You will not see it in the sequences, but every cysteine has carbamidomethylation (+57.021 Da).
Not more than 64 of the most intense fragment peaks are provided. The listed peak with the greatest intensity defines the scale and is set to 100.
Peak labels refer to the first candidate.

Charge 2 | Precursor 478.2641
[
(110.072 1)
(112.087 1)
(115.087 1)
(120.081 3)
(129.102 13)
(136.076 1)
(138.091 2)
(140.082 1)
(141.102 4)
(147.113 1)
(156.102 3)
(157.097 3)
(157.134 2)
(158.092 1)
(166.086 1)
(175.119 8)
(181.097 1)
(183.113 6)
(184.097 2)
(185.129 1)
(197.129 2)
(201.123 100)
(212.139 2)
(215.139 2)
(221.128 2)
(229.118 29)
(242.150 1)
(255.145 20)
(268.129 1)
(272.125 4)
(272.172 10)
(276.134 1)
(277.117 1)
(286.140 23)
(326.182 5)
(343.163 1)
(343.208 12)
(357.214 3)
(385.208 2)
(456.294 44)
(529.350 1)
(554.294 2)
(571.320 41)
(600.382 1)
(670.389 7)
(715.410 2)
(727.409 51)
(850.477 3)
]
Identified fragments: 175.119 y1+ | 272.172 y2+ | 343.208 y3+ | 456.294 y4+ | 571.320 y5+ | 670.389 y6+ | 727.409 y7+ | 229.118 b2+ | 286.140 b3+ | 385.208 b4+ | 158.092 y1-NH3+ | 255.145 y2-NH3+ | 326.182 y3-NH3+ | 554.294 y5-NH3+ | 268.129 b3-H2O+ | 201.123 a2+ | 357.214 a4+ | 129.102 int. GV-CO | 157.097 int. GV | 157.134 int. IA-CO | 185.129 int. IA | 272.125 int. GVD | 112.087 R-NH3 immonium
Proposed sequence: DLGVDIAPR
Confidence: 99%
Alternative assignments: none
Molecular formula: C41H70N12O14; Theoretical neutral mass: 954.5134 Da; Intensity explained: 89%; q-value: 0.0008; Stretches of unproven order: D1-L2

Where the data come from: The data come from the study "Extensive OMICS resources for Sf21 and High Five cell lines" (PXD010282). The study's record names Spodoptera frugiperda and Trichoplusia ni. The sample: strain: Sf21; material: cells; extract: tryptic peptides, high pH reversed-phase prefractionated; method: MaxQuant Andromeda peak list, HCD FTMS. Proteins were subjected to digestion with trypsin. Peaks come from MaxQuant's processed lists, in which most multiply charged fragments are given as 1+.